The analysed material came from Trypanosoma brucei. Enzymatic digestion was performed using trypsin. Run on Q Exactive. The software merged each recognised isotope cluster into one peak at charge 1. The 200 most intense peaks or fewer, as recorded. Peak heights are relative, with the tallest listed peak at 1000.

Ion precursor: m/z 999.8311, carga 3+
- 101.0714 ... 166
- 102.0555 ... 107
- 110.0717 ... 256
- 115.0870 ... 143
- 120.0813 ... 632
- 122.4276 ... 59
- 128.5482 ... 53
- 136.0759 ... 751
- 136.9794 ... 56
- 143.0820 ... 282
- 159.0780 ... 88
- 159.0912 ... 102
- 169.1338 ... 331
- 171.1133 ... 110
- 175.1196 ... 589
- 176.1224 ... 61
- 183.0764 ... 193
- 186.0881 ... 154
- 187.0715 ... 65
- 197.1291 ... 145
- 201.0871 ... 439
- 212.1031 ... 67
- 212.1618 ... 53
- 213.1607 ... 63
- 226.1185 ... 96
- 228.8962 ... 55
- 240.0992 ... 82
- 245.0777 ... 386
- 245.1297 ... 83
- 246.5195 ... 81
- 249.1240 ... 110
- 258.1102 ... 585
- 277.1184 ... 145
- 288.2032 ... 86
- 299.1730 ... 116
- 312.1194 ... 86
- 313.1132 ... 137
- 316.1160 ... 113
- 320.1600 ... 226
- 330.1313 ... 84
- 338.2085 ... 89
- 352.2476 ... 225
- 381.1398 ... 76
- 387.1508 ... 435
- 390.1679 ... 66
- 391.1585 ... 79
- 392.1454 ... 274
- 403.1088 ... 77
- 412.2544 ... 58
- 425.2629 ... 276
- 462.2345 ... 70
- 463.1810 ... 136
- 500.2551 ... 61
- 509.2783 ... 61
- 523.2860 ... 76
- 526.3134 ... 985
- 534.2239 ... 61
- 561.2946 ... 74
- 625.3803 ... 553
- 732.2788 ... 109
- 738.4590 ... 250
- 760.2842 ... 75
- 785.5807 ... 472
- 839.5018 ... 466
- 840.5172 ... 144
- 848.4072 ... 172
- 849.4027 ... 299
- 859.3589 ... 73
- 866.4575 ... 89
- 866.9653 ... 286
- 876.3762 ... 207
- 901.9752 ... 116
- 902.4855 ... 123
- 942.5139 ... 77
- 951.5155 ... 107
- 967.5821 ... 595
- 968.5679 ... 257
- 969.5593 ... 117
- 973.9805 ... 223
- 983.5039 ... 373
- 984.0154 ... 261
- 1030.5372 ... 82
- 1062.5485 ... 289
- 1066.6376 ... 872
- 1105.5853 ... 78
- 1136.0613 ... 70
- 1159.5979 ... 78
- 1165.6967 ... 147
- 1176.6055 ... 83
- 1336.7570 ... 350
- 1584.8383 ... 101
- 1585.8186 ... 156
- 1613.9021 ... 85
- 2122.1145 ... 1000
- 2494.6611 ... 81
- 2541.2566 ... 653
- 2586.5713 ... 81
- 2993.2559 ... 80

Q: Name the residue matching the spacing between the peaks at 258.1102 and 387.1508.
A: Taking the difference yields 129.0406, in agreement with glutamate (E), residue mass 129.0426.

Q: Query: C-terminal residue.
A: R, arginine.

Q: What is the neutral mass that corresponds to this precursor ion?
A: (m/z − 1.00728) × 3 = 2996.471 Da.

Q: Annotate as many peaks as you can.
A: 175.1196 is y1, 288.2032 is y2, 425.2629 is y3, 526.3134 is y4, 625.3803 is y5, 738.4590 is y6, 839.5018 is y7, 967.5821 is y8, 1066.6376 is y9, 1165.6967 is y10, 1336.7570 is y12, 1584.8383 is y14, 866.4575 is y15++, 901.9752 is y16++, 983.5039 is y17++, 2122.1145 is y19, 143.0820 is b2, 258.1102 is b3, 387.1508 is b4, 534.2239 is b5, 876.3762 is b8, 509.2783 is y4-NH3, 951.5155 is y17-CH4SO++, 1159.5979 is y21-NH3++, 240.0992 is b3-H2O, 760.2842 is b7-NH3, 859.3589 is b8-NH3, 115.0870 is a2, 159.0780 is AD-CO internal, 187.0715 is AD internal, 213.1607 is IV internal, 245.0777 is DE internal, 249.1240 is FT internal, 277.1184 is EF internal, 316.1160 is ADE internal, 320.1600 is GVY internal, 391.1585 is FEN internal, 392.1454 is DEF internal, 463.1810 is ADEF internal, 101.0714 is imm Q, 102.0555 is imm E, 110.0717 is imm H, 120.0813 is imm F, 136.0759 is imm Y, 176.1224 is y1 13C

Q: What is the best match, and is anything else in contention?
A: AADEFENVGVYAFTM(+15.99)GNVVQTIVTHLR, 99%

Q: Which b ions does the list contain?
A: b2, b3, b4, b5 and b8.